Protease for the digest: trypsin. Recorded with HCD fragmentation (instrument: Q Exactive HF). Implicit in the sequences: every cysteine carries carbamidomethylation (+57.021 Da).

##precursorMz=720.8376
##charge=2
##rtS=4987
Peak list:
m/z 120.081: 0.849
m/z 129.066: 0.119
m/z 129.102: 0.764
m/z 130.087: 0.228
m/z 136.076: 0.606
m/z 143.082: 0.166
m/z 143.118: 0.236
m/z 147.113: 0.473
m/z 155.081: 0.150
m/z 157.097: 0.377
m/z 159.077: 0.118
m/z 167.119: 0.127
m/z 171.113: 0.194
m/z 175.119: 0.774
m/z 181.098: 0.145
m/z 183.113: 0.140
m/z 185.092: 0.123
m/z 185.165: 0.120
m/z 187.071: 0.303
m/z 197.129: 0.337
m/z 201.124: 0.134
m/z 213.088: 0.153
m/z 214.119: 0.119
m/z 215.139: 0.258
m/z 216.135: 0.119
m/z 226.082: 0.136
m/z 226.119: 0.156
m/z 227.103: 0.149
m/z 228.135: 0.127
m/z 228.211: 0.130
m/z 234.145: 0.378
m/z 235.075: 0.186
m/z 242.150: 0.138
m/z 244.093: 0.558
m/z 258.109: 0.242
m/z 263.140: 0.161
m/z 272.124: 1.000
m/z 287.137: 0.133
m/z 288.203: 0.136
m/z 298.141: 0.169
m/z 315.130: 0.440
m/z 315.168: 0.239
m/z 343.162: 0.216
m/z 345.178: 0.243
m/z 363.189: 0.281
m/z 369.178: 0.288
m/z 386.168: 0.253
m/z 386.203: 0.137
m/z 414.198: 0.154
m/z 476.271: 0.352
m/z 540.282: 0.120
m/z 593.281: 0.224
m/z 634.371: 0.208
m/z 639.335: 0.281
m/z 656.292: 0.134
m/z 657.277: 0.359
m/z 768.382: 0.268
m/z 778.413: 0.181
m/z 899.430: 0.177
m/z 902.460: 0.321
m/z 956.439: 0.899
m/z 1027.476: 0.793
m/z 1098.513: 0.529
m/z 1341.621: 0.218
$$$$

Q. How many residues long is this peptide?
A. Its length is 14 residues.

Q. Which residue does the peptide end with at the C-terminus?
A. Lysine (K).

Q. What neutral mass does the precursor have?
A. The value is 1439.661 Da, the product of (m/z − 1.00728) and 2.

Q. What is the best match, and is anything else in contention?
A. VGDAAAGMEYLESK - firm, 99%

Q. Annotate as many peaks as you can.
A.
- int AG, 129.066
- a2, 129.102
- y1-NH3, 130.087
- imm. Y, 136.076
- int AA, 143.082
- y1, 147.113
- b2, 157.097
- int DA-CO, 159.077
- int DA, 187.071
- int AAA, 214.119
- y2-H2O, 216.135
- y2, 234.145
- int GDA, 244.093
- int DAA, 258.109
- b3, 272.124
- int GDAA, 315.130
- a4, 315.168
- b4, 343.162
- y3-H2O, 345.178
- y3, 363.189
- a5, 386.203
- b5, 414.198
- y4, 476.271
- y5, 639.335
- y6, 768.382
- y8, 956.439
- y9, 1027.476
- y10, 1098.513

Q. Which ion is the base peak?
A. Peak m/z 272.124 -> b3: the first 3 residues (VGD), charge 1+.

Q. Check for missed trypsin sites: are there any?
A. Missed cleavages: none.

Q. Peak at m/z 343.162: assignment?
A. m/z 343.162 is due to b4, that is, the first 4 residues (VGDA), charge 1+.